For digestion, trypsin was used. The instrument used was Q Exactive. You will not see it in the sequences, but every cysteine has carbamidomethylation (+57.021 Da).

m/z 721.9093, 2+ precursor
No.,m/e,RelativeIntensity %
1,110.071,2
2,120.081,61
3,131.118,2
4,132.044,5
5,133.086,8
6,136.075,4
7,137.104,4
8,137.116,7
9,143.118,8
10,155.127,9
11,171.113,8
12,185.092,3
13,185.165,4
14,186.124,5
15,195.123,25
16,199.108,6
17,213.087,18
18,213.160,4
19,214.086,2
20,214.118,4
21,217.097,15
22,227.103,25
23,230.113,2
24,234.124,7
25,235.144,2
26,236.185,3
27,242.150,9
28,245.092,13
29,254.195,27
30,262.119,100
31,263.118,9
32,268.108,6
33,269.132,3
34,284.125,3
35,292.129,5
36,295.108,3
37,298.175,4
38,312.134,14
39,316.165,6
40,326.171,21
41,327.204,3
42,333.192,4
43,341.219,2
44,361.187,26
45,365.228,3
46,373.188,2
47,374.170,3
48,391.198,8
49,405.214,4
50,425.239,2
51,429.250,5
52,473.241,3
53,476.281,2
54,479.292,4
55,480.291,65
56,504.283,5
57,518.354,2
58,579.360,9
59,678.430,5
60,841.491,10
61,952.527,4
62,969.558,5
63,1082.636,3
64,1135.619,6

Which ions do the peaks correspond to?
120.081 = immonium F, 136.075 = immonium Y, 137.116 = y1-H2O, 155.127 = y1, 185.165 = internal VL-CO, 186.124 = internal NV-CO, 199.108 = internal PE-CO, 213.160 = internal VL, 214.118 = internal NV, 227.103 = internal PE, 234.124 = a2, 236.185 = y2-H2O, 242.150 = internal LQ, 245.092 = b2-NH3, 254.195 = y2, 262.119 = b2, 292.129 = internal QY, 326.171 = internal VPE, 327.204 = internal NVL, 333.192 = a3, 341.219 = internal VLQ, 361.187 = b3, 365.228 = y3-H2O, 391.198 = internal QYV, 405.214 = internal LQY, 425.239 = internal VVPE, 480.291 = y4, 504.283 = internal VLQY, 579.360 = y5, 678.430 = y6, 841.491 = y7, 952.527 = y8-NH3, 969.558 = y8, 1082.636 = y9

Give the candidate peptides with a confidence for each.
FNVLQYVVPEVK[+8.0142]
Assignment confidence: secure

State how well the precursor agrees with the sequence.
The theoretical m/z is 721.9103, which gives an error of -1.4 ppm.

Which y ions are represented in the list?
y1, y2, y4, y5, y6, y7, y8 and y9.

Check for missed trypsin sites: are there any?
Missed sites: 0.